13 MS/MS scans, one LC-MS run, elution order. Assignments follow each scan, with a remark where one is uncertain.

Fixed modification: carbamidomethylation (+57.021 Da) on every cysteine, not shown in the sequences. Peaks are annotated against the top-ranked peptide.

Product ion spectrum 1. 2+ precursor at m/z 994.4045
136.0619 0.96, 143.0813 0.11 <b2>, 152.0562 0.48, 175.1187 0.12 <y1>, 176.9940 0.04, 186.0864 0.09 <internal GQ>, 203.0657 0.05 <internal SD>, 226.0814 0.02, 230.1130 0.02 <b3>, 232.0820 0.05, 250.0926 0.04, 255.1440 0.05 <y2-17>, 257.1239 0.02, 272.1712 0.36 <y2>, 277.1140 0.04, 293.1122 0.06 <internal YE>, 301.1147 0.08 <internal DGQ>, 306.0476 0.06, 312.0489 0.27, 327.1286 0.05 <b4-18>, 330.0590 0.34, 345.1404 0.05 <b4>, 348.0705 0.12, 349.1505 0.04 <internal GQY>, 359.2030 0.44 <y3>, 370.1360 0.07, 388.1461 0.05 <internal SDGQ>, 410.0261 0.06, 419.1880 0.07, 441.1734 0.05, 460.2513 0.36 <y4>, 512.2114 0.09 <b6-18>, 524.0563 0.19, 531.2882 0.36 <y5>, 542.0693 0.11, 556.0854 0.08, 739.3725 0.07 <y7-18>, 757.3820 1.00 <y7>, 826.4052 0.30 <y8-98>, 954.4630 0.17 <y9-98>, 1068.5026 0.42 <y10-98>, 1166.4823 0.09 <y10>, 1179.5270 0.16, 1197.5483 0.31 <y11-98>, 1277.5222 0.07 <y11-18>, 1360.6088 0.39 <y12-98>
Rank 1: AASDGQYENQS[Phospho]PEATSPR
Probability: 99%
Chemical formula: C77H119N24O36P | Intensity explained: 62% | From protein: Tensin-1 (Tns1, E9Q0S6) | Taxon: Mus musculus | Order not fixed by the main ion series: G5-E8, N9-S11, P12-E13

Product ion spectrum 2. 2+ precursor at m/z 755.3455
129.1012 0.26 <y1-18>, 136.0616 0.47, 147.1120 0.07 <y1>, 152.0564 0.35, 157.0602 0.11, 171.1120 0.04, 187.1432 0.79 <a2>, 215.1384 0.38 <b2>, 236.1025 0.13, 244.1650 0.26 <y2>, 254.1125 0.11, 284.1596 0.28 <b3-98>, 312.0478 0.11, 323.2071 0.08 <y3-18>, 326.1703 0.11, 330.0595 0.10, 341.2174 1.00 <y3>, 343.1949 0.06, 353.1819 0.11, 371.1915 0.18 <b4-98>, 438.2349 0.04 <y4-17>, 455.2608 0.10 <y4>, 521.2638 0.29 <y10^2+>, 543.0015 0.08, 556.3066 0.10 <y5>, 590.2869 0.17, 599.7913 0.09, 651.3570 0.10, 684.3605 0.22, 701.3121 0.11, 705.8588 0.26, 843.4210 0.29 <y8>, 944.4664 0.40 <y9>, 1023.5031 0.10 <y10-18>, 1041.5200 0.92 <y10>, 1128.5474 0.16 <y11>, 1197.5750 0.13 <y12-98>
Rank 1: TLS[Phospho]SPTGTETNPPK
Probability: 90%
Close rivals: TLSS[Phospho]PTGTETNPPK, 5%
Chemical formula: C60H101N16O27P | Intensity explained: 68% | From protein: Cordon-bleu protein-like 1 (Cobll1, Q3UMF0) | Taxon: Mus musculus | Order not fixed by the main ion series: T1-L2, G7-E9

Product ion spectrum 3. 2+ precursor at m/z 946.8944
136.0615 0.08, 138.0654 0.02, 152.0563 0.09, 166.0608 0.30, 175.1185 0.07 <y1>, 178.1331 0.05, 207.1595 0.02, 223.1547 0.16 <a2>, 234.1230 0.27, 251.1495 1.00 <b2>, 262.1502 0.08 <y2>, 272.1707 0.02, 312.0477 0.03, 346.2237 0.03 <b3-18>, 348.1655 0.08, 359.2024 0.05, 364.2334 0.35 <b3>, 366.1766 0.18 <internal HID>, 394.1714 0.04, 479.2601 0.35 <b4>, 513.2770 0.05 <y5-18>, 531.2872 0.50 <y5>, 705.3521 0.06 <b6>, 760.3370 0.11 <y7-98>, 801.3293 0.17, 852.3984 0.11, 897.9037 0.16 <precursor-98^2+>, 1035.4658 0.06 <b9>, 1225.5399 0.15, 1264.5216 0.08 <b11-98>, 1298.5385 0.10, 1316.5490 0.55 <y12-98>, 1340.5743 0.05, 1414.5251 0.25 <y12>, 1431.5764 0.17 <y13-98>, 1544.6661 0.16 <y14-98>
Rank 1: IHIDPESQDCS[Phospho]PATSR
Probability: 99%
Chemical formula: C73H118N23O32PS | Intensity explained: 73% | From protein: PDZ and LIM domain protein 4 (Pdlim4, P70271) | Taxon: Mus musculus | Order not fixed by the main ion series: I1-H2, P5-E6, S7-D9, C10-S11, P12-T14

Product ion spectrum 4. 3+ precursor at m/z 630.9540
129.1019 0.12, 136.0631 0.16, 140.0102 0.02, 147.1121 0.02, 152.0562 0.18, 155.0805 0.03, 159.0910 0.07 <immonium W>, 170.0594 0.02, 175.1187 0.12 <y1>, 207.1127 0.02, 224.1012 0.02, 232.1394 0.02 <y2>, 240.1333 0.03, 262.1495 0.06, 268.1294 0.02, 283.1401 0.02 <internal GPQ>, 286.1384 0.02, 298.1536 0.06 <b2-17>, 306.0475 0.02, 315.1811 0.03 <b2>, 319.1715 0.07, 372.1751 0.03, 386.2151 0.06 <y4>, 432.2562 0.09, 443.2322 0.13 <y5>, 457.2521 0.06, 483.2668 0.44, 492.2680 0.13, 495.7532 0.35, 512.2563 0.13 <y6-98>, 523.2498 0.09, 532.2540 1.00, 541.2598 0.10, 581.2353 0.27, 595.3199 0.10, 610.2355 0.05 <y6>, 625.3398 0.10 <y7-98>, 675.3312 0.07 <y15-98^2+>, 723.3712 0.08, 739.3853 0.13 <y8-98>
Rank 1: WKEPGSSGPQNLS[Phospho]GPGGR
Probability: 99%
Chemical formula: C77H120N25O29P | Intensity explained: 22% | From protein: Nonsense-mediated mRNA decay factor SMG9 (Smg9, Q9DB90) | Taxon: Mus musculus | Order not fixed by the main ion series: W1-K2, E3-L12, P15-G16

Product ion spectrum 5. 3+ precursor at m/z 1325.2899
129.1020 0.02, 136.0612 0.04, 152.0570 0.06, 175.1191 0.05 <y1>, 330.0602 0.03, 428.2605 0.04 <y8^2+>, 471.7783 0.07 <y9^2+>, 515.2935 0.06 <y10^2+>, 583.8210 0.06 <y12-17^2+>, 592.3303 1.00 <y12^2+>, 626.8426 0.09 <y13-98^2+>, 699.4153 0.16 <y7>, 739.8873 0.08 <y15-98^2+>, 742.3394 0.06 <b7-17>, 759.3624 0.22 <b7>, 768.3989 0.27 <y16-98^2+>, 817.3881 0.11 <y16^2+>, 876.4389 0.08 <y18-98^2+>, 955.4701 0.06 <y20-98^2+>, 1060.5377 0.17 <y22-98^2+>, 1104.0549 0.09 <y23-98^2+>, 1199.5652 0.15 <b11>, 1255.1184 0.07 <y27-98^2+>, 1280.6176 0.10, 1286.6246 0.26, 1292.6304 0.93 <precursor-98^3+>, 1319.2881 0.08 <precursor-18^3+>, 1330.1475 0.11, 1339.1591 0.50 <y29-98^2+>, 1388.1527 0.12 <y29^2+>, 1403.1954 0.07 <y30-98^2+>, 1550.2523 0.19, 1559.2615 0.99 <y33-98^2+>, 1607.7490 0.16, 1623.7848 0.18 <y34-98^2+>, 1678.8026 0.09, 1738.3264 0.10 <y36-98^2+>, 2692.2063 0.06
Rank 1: KANSTQEPSQQPASSGASPLSASEGPES[Phospho]PGSSRPSVAGLR
Probability: 90%
Chemical formula: C159H262N51O66P | Intensity explained: 84% | From protein: PDZ and LIM domain protein 5 (Pdlim5, Q8CI51) | Taxon: Mus musculus | Order not fixed by the main ion series: K1-E7, P8-Q11, P12-E24, G25-S28, P29-G30, P34-L39

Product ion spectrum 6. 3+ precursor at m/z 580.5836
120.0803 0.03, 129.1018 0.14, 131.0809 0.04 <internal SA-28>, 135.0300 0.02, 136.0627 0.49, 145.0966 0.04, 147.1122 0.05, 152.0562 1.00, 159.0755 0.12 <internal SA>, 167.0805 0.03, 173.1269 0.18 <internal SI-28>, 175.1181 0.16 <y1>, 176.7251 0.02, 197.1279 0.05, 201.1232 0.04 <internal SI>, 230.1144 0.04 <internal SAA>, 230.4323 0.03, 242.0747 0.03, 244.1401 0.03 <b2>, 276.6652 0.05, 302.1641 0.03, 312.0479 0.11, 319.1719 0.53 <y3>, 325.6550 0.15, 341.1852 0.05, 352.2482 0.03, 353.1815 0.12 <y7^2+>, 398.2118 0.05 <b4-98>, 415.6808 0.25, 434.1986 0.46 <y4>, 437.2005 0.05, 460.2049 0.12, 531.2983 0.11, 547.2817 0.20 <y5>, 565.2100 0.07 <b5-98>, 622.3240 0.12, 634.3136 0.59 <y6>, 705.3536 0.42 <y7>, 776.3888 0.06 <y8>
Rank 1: SRT[Phospho]AS[Phospho]LTSAASIDGSR
Probability: 50%
Close rivals: S[Phospho]RTAS[Phospho]LTSAASIDGSR, 20%; SRT[Phospho]ASLT[Phospho]SAASIDGSR, 10%; SRT[Phospho]ASLTS[Phospho]AASIDGSR, 5%; none of these, 15%
From protein: Protein NDRG2 (Ndrg2, Q9QYG0) | Taxon: Mus musculus

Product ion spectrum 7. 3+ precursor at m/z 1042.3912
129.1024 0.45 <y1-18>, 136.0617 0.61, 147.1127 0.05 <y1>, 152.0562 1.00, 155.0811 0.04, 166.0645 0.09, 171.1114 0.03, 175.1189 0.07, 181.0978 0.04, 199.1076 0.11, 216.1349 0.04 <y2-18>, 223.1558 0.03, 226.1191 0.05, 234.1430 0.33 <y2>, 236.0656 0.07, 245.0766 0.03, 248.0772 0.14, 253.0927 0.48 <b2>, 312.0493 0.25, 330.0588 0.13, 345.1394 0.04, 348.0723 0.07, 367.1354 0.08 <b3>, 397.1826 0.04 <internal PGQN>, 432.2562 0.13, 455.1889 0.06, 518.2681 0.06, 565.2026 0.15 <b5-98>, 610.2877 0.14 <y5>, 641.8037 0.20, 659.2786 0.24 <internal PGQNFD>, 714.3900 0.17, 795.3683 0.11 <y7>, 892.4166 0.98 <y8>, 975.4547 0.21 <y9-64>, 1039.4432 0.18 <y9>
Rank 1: DHNS[Phospho]EDEDEDKYADDIDM[Oxidation]PGQNFDSK
Probability: 70%
Close rivals: DHNSEDEDEDKY[Phospho]ADDIDM[Oxidation]PGQNFDSK, 20%
From protein: Pre-mRNA-splicing factor SLU7 (Slu7, Q8BHJ9) | Taxon: Mus musculus

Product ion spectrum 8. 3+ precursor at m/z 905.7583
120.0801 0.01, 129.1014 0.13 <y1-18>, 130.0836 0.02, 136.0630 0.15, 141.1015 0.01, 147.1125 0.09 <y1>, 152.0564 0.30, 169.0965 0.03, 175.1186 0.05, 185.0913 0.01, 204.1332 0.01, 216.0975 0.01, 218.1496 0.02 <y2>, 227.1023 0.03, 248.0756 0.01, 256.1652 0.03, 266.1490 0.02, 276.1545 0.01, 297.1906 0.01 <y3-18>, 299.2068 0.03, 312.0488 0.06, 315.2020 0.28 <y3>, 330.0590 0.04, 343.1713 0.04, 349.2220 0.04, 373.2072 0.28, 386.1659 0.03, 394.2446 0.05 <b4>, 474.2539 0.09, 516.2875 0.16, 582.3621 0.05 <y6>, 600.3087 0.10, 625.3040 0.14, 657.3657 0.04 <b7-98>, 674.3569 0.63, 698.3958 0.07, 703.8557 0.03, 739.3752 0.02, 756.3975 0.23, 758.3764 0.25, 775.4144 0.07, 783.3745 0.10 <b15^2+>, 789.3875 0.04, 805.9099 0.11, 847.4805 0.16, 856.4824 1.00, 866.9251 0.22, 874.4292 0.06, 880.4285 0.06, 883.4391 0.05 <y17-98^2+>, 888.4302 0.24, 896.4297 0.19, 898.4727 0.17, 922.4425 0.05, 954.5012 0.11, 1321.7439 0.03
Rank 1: KPPAPPS[Phospho]PVQSQSPSTNWS[Phospho]PAVPAK
Probability: 35%
Close rivals: KPPAPPSPVQSQS[Phospho]PSTNWS[Phospho]PAVPAK, 30%; KPPAPPS[Phospho]PVQSQS[Phospho]PSTNWSPAVPAK, 5%; none of these, 30%

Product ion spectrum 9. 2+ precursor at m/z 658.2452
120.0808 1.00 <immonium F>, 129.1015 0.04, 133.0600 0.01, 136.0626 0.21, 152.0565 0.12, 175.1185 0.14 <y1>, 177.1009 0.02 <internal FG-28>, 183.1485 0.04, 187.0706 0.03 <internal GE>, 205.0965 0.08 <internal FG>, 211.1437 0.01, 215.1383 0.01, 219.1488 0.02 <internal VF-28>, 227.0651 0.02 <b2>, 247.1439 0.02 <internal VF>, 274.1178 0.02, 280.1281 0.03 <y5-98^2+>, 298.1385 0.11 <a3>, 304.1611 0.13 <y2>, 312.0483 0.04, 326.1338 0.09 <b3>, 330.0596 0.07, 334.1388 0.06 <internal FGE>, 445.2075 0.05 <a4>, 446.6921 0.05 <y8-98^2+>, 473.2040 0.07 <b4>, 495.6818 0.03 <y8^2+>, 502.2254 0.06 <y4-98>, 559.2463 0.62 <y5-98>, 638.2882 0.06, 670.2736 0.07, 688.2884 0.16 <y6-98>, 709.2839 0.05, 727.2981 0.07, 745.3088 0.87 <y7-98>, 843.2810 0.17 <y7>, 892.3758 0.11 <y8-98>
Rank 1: [Gln->pyro-Glu]-QDVFGEGS[Phospho]EER
Probability: 99%
Chemical formula: C51H75N14O25P | Intensity explained: 83% | From protein: Solute carrier family 38 member 10 (Slc38a10, Q5I012) | Taxon: Mus musculus | Order not fixed by the main ion series: Q1-D2, G5-E9

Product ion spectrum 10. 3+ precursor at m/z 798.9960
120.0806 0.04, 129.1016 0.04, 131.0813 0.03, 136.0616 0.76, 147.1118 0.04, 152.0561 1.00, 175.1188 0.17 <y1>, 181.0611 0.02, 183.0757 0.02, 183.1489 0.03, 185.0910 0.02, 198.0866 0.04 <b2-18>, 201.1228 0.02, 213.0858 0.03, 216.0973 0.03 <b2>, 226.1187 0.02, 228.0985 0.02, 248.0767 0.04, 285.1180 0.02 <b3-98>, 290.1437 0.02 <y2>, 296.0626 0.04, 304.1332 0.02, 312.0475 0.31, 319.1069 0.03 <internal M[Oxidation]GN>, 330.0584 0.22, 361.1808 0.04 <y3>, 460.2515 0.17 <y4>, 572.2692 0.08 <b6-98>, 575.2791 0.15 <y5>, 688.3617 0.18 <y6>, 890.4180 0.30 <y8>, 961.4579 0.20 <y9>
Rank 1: SQS[Phospho]SSLLDM[Oxidation]GNMSASDLDVADR
Probability: 20%
Close rivals: S[Phospho]QSSSLLDM[Oxidation]GNMSASDLDVADR, 20%; SQSSSLLDM[Oxidation]GNMS[Phospho]ASDLDVADR, 15%; SQSSS[Phospho]LLDM[Oxidation]GNMSASDLDVADR, 15%; none of these, 30%

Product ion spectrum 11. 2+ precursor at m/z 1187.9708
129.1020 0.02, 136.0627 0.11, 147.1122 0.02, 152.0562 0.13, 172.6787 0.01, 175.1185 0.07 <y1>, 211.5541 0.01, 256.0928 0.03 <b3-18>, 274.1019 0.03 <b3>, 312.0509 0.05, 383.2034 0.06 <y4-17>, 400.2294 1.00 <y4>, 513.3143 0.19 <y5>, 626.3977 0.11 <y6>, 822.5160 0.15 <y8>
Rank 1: DSALQDT[Phospho]DDS[Phospho]DDDPVLIPGAR
Probability: 70%
Close rivals: DS[Phospho]ALQDTDDS[Phospho]DDDPVLIPGAR, 15%; none of these, 15%
From protein: DDB1- and CUL4-associated factor 6 (Dcaf6, Q9DC22) | Taxon: Mus musculus

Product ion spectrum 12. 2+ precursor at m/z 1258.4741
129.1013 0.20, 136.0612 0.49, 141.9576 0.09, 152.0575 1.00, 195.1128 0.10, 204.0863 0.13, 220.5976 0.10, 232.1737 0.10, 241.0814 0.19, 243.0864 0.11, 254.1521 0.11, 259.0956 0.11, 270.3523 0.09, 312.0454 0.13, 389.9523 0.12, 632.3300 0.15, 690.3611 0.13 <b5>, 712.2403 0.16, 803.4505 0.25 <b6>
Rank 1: KFVEWLQNAEEES[Phospho]ESEGEES[Phospho]
Probability: 25%
Close rivals: KFVEWLQNAEEESES[Phospho]EGEES[Phospho], 25%; KFVEWLQNAEEES[Phospho]ES[Phospho]EGEES, 10%; none of these, 40%

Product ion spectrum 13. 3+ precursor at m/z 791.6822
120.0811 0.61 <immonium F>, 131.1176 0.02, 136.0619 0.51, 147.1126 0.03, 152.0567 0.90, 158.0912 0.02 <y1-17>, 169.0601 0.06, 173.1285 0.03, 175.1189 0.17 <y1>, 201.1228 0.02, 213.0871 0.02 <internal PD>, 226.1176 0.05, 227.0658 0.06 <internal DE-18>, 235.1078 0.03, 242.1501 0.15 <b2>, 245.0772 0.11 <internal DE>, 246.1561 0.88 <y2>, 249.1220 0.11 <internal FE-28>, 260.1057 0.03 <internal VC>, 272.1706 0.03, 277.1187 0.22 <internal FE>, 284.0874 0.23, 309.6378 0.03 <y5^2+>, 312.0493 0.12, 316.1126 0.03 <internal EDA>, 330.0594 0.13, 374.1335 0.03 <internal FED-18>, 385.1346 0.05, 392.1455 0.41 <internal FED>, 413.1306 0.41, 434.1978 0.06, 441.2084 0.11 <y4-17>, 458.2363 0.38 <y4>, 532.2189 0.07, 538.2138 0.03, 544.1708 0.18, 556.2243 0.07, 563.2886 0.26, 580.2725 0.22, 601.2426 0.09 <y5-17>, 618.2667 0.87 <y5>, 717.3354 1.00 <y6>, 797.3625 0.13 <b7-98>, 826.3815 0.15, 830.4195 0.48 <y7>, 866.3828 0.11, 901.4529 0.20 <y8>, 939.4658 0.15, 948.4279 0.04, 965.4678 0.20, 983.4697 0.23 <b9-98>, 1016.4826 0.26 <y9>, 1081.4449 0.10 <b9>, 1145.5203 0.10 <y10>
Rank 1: LQLS[Phospho]DEESVFEDALVCPDAR
Probability: 75%
Close rivals: LQLSDEES[Phospho]VFEDALVCPDAR, 20%
From protein: Pleckstrin homology-like domain family B member 2 (Phldb2, Q8K1N2) | Taxon: Mus musculus

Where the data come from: The sample analysed here came from Mus musculus. The study asks how doxorubicin-induced reprogramming of tumour endothelial cells alters angiocrine signalling and promotes chemoresistance in the MMTV-PyMT mouse breast cancer model. For phosphoproteomics, MMTV-PyMT tumour-derived cancer cells were primed with conditioned media from tumour endothelial cells treated with vehicle or doxorubicin, then treated with vehicle (PBS) or doxorubicin for 45 minutes or 2 days. Experimental condition: strain: MMTV-PyMT tumour-derived cancer cells; material: cultured tumour epithelial cells; time: 2 days; extract: phosphopeptides (TiO2 enrichment). The enzyme used for digestion was trypsin. The peptides were measured on Q Exactive.